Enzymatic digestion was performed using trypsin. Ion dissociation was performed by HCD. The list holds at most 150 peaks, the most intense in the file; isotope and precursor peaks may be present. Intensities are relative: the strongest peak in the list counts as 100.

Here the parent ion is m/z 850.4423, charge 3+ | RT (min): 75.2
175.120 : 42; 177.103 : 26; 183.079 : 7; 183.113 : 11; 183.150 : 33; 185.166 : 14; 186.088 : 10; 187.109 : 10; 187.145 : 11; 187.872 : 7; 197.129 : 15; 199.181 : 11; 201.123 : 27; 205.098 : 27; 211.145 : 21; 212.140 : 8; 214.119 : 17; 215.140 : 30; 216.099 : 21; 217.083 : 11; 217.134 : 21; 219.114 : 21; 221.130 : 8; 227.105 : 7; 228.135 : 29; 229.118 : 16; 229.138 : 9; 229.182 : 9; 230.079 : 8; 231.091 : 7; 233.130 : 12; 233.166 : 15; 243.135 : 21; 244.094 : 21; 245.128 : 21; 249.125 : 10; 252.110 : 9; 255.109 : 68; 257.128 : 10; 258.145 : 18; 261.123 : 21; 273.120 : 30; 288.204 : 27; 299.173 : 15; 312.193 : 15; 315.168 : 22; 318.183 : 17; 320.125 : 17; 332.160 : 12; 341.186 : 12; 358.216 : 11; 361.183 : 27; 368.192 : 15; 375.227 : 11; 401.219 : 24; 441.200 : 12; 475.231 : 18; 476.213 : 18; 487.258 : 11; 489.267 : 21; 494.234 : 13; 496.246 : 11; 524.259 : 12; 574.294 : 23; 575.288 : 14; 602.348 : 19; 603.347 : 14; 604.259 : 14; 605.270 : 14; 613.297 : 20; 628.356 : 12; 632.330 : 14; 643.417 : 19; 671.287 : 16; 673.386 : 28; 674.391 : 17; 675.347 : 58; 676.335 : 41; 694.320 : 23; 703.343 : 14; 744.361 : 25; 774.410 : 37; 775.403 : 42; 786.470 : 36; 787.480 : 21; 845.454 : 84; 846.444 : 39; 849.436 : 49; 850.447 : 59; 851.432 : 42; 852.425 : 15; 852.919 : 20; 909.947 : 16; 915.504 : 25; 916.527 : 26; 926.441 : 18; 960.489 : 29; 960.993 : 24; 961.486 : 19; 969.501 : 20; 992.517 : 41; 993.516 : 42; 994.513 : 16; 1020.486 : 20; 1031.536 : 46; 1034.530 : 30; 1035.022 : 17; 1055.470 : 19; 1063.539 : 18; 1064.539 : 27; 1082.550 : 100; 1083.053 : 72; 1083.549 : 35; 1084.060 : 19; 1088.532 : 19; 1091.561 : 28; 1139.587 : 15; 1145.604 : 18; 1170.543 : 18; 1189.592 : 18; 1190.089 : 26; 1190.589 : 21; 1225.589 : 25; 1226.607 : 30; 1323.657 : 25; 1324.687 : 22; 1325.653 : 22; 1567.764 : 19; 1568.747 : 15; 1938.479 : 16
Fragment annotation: none
ID: unidentified
Measured neutral mass: 2548.305 Da